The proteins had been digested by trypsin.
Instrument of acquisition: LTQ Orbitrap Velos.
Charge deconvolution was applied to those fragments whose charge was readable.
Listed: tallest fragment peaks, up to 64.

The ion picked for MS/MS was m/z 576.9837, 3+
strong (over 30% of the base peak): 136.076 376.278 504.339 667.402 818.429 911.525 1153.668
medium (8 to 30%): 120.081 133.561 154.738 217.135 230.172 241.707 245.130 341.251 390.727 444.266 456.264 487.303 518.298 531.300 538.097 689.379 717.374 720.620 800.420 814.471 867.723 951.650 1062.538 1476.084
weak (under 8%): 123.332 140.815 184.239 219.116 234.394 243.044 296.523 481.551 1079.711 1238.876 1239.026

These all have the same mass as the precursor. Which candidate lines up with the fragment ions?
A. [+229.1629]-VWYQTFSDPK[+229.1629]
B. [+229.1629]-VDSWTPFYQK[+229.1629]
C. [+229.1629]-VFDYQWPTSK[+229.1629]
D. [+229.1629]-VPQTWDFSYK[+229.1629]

B, [+229.1629]-VDSWTPFYQK[+229.1629].

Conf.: 0.99
Fragment assignments:
376.278: y1
504.339: y2
667.402: y3
814.471: y4
911.525: y5
456.264: y5(2+)
444.266: b2
531.300: b3
717.374: b4
818.429: b5
800.420: b5-H2O
217.135: int(PF-CO)
245.130: int(PF)
120.081: imm F
136.076: imm Y
230.172: cleaved tag